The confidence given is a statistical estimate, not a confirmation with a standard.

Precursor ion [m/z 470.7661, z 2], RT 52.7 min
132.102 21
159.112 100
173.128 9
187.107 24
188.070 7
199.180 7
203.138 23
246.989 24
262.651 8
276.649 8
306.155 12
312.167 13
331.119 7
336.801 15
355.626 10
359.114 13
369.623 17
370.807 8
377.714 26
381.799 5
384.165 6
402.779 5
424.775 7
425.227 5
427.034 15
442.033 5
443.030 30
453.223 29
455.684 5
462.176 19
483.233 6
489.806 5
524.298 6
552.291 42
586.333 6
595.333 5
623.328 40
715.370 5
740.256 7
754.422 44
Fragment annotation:
132.102,y1
203.138,y2
586.333,y5
754.422,y7
377.714,y7(2+)
187.107,b2
159.112,a2
306.155,int. PAH
453.223,int. PAHF
552.291,int. PAHFV
623.328,int. PAHFVA
Top candidate: SVPAHFVAL
Est. probability: 99%
Also possible: none in contention
Mods: none
Molecular formula: C45H69N11O11
Precursor error: -0.2 ppm
Intensity explained: 56%
Bonds covered: 4 of 8
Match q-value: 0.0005
Protein match: Complement C2 (C2, P06681)
Residues: 612-620
Species: Homo sapiens
Precursor neutral mass: 939.518 Da
Order not shown by the fragments: S1-V2, P3-A4, H5-V7

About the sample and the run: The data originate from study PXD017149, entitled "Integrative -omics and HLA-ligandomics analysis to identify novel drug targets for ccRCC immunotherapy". Derived from Homo sapiens. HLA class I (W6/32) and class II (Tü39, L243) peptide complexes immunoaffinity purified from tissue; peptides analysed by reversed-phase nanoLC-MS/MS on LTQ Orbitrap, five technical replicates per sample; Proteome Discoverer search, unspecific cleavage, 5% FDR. Sample details: material: tumor tissue; clinical group: clear cell renal cell carcinoma; extract: HLA class I peptides (W6/32 immunoprecipitation). Note that the peptides were measured with no protease digestion. MS instrument: LTQ Orbitrap | fragmentation: HCD.